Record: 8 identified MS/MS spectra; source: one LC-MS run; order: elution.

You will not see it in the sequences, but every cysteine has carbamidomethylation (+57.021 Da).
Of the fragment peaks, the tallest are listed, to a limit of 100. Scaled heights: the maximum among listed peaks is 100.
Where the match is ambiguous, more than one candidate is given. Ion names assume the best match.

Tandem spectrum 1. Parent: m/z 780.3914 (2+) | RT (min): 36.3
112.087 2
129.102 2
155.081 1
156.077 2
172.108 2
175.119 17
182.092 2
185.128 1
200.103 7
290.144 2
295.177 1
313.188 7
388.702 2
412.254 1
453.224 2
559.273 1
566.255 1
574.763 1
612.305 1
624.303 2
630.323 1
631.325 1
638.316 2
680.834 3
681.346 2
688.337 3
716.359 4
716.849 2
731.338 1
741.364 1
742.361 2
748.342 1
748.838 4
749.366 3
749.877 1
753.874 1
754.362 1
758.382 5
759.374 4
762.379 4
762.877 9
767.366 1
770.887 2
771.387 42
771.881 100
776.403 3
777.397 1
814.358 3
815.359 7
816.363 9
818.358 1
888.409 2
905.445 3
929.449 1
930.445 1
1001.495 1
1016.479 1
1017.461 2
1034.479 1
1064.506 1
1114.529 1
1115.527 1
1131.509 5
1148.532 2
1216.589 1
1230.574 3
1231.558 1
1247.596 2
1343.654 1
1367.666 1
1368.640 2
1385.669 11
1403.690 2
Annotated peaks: y(1) +R 175.119, y(2) +D 290.144, y(7) 776.403, y(7)^2 388.702, y(8) +E 905.445, y(8)^2 453.224, y(9) +E 1034.479, y(10) +N 1148.532, y(10)^2 574.763, y(11) +V 1247.596, y(11)^2 624.303, y(12)^2 +I 680.834, y(13)^2 +A 716.359, b(2) +QA 200.103, b(3) +I 313.188, b(4) +V 412.254, b(11) 1114.529, b(13) +RD 1385.669, y(5)-18 630.323, y(5)-17 631.325, y(6)-17 688.337, y(7)-18 758.382, y(7)-17 759.374, y(8)-17 888.409, y(9)-18 1016.479, y(9)-17 1017.461, y(10)-17 1131.509, y(10)-17^2 566.255, y(11)-17 1230.574, y(12)-17 1343.654, b(2)-18 182.092, b(3)-18 295.177, b(6)-17 638.316, b(7)-17 767.366, b(13)-18 1367.666, b(13)-17 1368.640, a(2) 172.108, precursor-18^2 771.387, precursor-17^2 771.881, int. AI 185.128, R-17 immonium 112.087, b(11) 13C 1115.527
Best match: QAIVNEEAGTTRDR (confidence 0.99)
Mods: none; Molecular formula: C62H106N22O25; Theoretical neutral mass: 1558.7699 Da; Mass error: -1.1 ppm; Precursor neutral mass: 1558.768 Da; Order not fixed by the main ion series: A8-T11

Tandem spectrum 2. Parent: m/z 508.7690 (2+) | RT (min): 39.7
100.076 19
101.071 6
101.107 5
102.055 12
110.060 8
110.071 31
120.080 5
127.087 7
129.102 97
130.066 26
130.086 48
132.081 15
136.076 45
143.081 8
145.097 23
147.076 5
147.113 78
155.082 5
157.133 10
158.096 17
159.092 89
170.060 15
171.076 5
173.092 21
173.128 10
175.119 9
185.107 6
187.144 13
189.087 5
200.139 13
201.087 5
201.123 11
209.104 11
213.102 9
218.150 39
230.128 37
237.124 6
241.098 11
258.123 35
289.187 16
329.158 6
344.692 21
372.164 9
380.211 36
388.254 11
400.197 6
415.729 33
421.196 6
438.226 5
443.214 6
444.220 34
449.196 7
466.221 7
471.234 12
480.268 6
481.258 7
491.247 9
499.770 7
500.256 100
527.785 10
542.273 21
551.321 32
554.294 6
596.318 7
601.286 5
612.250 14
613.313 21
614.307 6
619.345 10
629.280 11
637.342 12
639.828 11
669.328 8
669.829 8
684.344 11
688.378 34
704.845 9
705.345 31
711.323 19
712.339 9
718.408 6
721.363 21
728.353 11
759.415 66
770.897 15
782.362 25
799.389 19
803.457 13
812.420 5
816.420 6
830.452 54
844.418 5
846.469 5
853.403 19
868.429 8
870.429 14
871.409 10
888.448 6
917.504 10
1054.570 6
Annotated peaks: y(1) +K 147.113, y(2) +A 218.150, y(3) +A 289.187, y(4) +V 388.254, y(5) +Y 551.321, y(6) +H 688.378, y(6)^2 344.692, y(7) +A 759.415, y(7)^2 380.211, y(8) +A 830.452, y(8)^2 415.729, b(2) +WA 258.123, b(3) +A 329.158, b(4) +H 466.221, b(5) +Y 629.280, b(6) +V 728.353, b(7) +A 799.389, b(7)^2 400.197, b(8) +A 870.429, y(1)-18 129.102, y(1)-17 130.086, y(2)-18 200.139, y(2)-17 201.123, a(2) 230.128, a(4) 438.226, a(5) 601.286, precursor-17^2 500.256, int. AA 143.081, int. AH 209.104, int. AHY 372.164, int. AHYV 471.234, K immonium 101.107, H immonium 110.071, Y immonium 136.076, W immonium 159.092
Best match: WAAHYVAAK (confidence 0.99)
Mods: none; Molecular formula: C49H69N13O11; Theoretical neutral mass: 1015.5240 Da; Mass error: -0.5 ppm; Precursor neutral mass: 1015.523 Da; Order not fixed by the main ion series: none
Likely co-fragmented peptide: ATSSM(ox)VYSHHAQVSNSIAK [z=4] - b(2) 173.092, y(6) 619.345, y(7) 718.408, y(8) 846.469, y(9) 917.504, y(10) 1054.570

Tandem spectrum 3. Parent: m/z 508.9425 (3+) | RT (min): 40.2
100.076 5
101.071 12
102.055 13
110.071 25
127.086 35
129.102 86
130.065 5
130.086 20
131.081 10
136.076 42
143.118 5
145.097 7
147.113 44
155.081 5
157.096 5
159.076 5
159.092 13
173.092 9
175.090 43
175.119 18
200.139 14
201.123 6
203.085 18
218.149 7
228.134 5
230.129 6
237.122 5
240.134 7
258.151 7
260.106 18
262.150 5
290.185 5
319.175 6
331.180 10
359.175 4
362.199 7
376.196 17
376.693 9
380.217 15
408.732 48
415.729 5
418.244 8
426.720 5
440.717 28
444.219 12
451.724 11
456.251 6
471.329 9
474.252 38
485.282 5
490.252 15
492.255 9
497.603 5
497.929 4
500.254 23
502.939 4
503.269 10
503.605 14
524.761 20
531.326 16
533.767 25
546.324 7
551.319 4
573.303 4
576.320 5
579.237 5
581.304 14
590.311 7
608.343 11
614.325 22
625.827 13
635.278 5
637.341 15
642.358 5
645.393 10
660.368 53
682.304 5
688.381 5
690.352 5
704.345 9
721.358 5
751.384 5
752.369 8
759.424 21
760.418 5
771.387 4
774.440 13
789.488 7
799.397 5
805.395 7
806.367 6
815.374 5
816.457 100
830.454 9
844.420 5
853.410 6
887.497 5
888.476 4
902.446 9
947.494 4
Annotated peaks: y(1) +K 147.113, y(5) 546.324, y(6) +V 645.393, y(7) +E 774.440, y(8)^2 +H 456.251, b(4) 485.282, b(5) +E 614.325, b(6) +H 751.384, b(6)^2 376.196, b(7)^2 +E 440.717, b(8)^2 +V 490.252, b(9)^2 +S 533.767, b(10)^2 +L 590.311, b(11)^2 +A 625.827, y(1)-18 129.102, y(1)-17 130.086, b(9)-18^2 524.761, b(10)-18^2 581.304, precursor-18^3 502.939, precursor-17^3 503.269, Q immonium 101.071, E immonium 102.055, H immonium 110.071, precursor-17^3 13C 503.605
Best match: RSQLEHEVSLAQK (confidence 0.99)
Mods: none; Molecular formula: C64H109N21O22; Theoretical neutral mass: 1523.8056 Da; Mass error: +0.0 ppm; Precursor neutral mass: 1523.806 Da; Order not fixed by the main ion series: R1-L4
Likely co-fragmented peptide: AMGVELKDR [z=2] - y(1) 175.119, b(2) 203.085, b(3) 260.106, b(4) 359.175, y(4) 531.326, y(5) 660.368, y(7) 816.457, b(8) 844.420, y(8) 947.494

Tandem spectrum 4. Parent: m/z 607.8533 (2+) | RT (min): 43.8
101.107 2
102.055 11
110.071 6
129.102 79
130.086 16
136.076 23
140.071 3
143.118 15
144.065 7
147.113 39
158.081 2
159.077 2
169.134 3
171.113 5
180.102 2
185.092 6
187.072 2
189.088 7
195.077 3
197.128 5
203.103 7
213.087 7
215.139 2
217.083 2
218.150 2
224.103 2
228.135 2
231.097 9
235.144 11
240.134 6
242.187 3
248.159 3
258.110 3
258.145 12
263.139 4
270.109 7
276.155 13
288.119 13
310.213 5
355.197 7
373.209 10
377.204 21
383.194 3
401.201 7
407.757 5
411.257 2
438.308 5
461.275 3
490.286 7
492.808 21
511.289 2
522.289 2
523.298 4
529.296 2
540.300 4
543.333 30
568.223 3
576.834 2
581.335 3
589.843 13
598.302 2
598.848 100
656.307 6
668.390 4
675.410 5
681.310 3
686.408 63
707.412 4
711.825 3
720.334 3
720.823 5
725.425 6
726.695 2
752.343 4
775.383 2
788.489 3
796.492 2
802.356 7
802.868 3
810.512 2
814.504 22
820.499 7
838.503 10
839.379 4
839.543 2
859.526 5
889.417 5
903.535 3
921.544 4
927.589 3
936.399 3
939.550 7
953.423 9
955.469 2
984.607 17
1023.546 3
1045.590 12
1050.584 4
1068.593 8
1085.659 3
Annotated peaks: y(1) +K 147.113, y(2) +E 276.155, y(3) +T 377.204, y(4) +I 490.286, y(6) +PV 686.408, y(7) +K 814.504, y(7)^2 407.757, y(8) +L 927.589, y(9) +G 984.607, y(9)^2 492.808, y(10) +T 1085.659, y(10)^2 543.333, b(2) +ET 231.097, b(3) +G 288.119, b(4) +L 401.201, b(5) +K 529.296, b(7) +PV 725.425, b(8) +I 838.503, b(9) +T 939.550, b(10) +E 1068.593, y(1)-18 129.102, y(1)-17 130.086, y(2)-18 258.145, y(7)-18 796.492, b(2)-18 213.087, b(3)-18 270.109, b(4)-18 383.194, b(5)-18 511.289, b(7)-18 707.412, b(8)-18 820.499, b(9)-18 921.544, b(9)-18^2 461.275, b(10)-18 1050.584, a(1) 102.055, a(2) 203.103, a(4) 373.209, a(8) 810.512, precursor-18^2 598.848, int. GL-28 143.118, int. TG 159.077, int. PV-28 169.134, int. GL 171.113, int. PV 197.128, int. IT 215.139, int. LK 242.187, int. PVI 310.213, int. PVIT 411.257, int. LKPV 438.308, int. PVITE 540.300, K immonium 101.107
Best match: ETGLKPVITEK (confidence 0.99)
Mods: none; Molecular formula: C54H95N13O18; Theoretical neutral mass: 1213.6918 Da; Mass error: +0.2 ppm; Precursor neutral mass: 1213.692 Da; Order not fixed by the main ion series: P6-V7
Likely co-fragmented peptide: VYNSALNM(ox)CK [z=2] - b(2) 263.139, y(4) 568.223, y(5) 681.310, y(6) 752.343, y(7) 839.379, y(8) 953.423

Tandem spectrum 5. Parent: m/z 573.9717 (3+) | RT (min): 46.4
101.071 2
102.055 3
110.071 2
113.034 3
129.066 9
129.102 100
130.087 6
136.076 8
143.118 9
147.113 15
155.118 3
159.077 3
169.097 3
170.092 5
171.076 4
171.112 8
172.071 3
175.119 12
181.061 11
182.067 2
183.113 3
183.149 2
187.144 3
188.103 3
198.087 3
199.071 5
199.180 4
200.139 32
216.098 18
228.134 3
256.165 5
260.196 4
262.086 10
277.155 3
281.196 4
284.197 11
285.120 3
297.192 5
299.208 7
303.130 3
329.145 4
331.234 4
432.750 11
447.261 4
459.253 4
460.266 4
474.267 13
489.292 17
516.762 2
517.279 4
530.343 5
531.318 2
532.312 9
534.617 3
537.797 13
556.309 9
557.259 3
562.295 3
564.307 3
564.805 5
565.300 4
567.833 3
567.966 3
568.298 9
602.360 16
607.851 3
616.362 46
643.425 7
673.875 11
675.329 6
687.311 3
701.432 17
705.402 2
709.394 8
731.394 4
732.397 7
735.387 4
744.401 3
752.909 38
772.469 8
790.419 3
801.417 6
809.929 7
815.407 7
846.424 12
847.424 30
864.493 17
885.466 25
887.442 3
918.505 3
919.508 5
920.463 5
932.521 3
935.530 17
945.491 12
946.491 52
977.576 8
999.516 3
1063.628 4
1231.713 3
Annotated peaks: y(1) +R 175.119, y(4) +NLK 530.343, y(5) +L 643.425, y(6) +E 772.469, y(7) +Y 935.530, y(8) +K 1063.628, y(8)^2 532.312, y(9)^2 +A 567.833, y(10) +P 1231.713, y(10)^2 616.362, y(11)^2 +D 673.875, y(12)^2 +A 709.394, y(13)^2 +S 752.909, y(14)^2 +N 809.929, b(2) +TN 216.098, b(3) +S 303.130, y(3)-17^2 200.139, y(7)-17 918.505, y(10)-17^2 607.851, y(13)-17^2 744.401, y(14)-17^2 801.417, b(2)-18 198.087, b(2)-17 199.071, b(3)-18 285.120, a(2) 188.103, precursor-18^3 567.966, precursor-17^3 568.298, int. PAK 297.192, E immonium 102.055, Y immonium 136.076
Best match: TNSADPAKYELNLKR (confidence 0.99)
Mods: none; Molecular formula: C74H122N22O25; Theoretical neutral mass: 1718.8951 Da; Mass error: -1.1 ppm; Species: Bacteroides intestinalis; Precursor neutral mass: 1718.893 Da; Order not fixed by the main ion series: N12-K14

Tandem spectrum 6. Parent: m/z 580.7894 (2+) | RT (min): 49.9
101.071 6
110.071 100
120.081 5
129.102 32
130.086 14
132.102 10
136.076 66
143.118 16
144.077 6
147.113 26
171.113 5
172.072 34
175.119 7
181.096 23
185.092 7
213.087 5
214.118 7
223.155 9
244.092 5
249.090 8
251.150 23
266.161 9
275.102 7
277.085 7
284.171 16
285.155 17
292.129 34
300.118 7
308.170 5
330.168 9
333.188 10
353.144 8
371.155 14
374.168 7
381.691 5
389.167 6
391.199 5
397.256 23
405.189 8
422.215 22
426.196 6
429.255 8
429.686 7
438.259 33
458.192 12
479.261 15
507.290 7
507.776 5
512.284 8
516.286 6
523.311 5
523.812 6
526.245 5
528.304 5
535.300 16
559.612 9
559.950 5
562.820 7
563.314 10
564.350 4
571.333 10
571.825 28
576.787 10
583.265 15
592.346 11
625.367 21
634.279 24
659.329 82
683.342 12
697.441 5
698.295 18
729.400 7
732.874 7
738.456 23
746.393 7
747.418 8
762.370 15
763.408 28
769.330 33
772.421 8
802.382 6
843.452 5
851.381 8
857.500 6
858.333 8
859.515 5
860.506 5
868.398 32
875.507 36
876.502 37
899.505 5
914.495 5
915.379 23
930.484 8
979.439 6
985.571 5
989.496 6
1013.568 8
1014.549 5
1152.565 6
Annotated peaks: y(1) +R 175.119, y(6) 659.329, y(6)^2 330.168, y(7) +L 772.421, y(8) +A 843.452, y(9) +S 930.484, b(4) 389.167, b(2)-18 213.087, b(3)-18 300.118, b(4)-18 371.155
Best match: ETSALPAVCGR (confidence 0.90)
Mods: only the fixed ones; Molecular formula: C47H81N15O17S; Theoretical neutral mass: 1159.5656 Da; Mass error: -1.1 ppm; Precursor neutral mass: 1159.564 Da; Order not fixed by the main ion series: E1-T2, P6-G10
Likely co-fragmented peptide: NGIHIIDLHK [z=2] - y(1) 147.113, b(2) 172.072, y(2) 284.171, b(3) 285.155, y(3) 397.256, b(4) 422.215, y(4) 512.284, b(5) 535.300, y(5) 625.367, y(6) 738.456, b(7) 763.408, y(7) 875.507

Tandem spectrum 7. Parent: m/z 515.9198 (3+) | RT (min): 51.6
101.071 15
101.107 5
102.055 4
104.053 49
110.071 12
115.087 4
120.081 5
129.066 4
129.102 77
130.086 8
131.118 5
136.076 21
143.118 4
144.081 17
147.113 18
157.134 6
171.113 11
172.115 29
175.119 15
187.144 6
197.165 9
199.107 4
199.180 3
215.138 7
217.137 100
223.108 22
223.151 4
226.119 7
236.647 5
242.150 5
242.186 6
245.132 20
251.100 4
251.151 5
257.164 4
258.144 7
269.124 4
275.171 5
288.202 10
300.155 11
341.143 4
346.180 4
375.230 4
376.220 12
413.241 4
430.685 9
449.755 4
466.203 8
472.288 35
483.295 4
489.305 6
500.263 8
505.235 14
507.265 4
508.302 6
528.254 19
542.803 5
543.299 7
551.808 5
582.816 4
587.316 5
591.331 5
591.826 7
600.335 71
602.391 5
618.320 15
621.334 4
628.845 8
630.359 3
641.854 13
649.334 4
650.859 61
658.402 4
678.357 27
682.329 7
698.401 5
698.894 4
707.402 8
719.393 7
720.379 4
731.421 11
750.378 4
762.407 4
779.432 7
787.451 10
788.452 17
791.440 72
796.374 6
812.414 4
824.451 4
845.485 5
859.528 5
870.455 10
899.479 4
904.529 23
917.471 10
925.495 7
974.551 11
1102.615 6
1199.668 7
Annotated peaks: y(1) +R 175.119, y(2) +I 288.202, y(3) +S 375.230, y(4) +P 472.288, y(4)^2 236.647, y(5) +D 587.316, y(6) +Y 750.378, b(2) +HI 251.151, b(5) +GGY 528.254, b(7) +PG 682.329, b(8) +N 796.374, a(5) 500.263, H immonium 110.071, Y immonium 136.076
Best match: HIGGYPGNYDPSIR (confidence 0.90)
Mods: none; Molecular formula: C69H100N20O21; Theoretical neutral mass: 1544.7372 Da; Mass error: +0.2 ppm; Precursor neutral mass: 1544.738 Da; Order not fixed by the main ion series: H1-I2, G3-Y5, P6-G7
Likely co-fragmented peptide: MITPQDKELLTQK [z=3] - y(1) 147.113, b(2) 245.132, y(2) 275.171, b(3) 346.180, y(3) 376.220, y(4) 489.305, y(5) 602.391, y(7) 859.528, y(8) 974.551, y(9) 1102.615, y(10) 1199.668

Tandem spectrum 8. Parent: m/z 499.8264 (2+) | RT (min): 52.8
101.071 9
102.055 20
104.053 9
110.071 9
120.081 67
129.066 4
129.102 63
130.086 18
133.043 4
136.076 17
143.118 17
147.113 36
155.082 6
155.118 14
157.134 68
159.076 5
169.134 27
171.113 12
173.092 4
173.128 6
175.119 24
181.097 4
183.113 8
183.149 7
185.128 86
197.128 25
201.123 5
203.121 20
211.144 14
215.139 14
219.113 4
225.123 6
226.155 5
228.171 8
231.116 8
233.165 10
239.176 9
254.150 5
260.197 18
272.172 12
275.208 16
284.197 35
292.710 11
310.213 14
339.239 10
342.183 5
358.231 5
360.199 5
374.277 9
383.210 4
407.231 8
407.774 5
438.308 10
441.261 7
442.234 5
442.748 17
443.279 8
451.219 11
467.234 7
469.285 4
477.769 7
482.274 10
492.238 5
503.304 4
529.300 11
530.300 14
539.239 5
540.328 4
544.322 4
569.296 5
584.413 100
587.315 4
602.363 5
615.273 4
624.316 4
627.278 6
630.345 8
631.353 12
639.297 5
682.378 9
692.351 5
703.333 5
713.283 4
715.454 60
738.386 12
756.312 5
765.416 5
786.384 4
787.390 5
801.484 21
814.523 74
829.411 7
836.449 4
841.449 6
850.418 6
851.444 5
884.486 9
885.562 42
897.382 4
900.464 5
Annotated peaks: y(1) +K 147.113, y(2) +K 275.208, y(3) +V 374.277, y(5) +PL 584.413, y(5)^2 292.710, y(6) +M 715.454, y(6)^2 358.231, y(7) +V 814.523, y(8) +A 885.562, y(8)^2 443.279, b(2) +LA 185.128, b(3) +V 284.197, y(1)-18 129.102, y(1)-17 130.086, a(2) 157.134, int. AV-28 143.118, int. AV 171.113, int. PL-28 183.149, int. VM-28 203.121, int. PL 211.144, int. VK 228.171, int. VM 231.116, int. PLV 310.213, int. MPL 342.183, int. PLVK 438.308, M immonium 104.053
Best match: LAVMPLVKK (confidence 0.99)
Mods: none; Molecular formula: C47H87N11O10S; Theoretical neutral mass: 997.6358 Da; Mass error: +2.4 ppm; Precursor neutral mass: 997.638 Da; Order not fixed by the main ion series: P5-L6

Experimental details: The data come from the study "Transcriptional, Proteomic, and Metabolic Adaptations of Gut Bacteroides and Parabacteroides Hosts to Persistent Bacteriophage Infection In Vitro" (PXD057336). Proteins were digested with trypsin. Fragment spectra were generated by HCD and measured on Orbitrap Exploris 480.